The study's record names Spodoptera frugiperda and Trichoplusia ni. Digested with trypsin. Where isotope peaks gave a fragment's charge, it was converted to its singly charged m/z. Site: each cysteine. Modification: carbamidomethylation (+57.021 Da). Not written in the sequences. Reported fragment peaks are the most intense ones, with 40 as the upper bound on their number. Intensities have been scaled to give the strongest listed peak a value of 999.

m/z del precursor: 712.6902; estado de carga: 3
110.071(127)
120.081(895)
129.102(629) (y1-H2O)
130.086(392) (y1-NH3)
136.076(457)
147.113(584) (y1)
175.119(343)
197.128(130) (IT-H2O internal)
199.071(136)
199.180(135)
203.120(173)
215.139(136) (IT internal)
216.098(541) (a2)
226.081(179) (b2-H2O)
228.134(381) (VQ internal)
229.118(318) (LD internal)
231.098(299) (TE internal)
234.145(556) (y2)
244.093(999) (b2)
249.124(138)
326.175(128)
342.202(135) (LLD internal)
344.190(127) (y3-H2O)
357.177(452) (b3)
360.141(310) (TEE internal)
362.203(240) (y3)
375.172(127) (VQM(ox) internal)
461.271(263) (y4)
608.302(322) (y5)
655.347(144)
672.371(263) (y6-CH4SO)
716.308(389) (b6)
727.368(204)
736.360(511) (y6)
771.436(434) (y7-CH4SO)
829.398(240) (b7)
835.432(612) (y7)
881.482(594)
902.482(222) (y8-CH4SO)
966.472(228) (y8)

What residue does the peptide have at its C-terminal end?
Lysine, i.e. K.

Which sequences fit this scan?
NEITEELLDLMVQM(ox)VQSK - 99%

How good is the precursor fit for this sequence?
The expected m/z is 712.6903, making the error -0.1 ppm.

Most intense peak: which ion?
What appears at m/z 244.093 is b2, namely the first 2 residues (NE), charge 1+.

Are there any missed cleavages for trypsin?
No missed sites.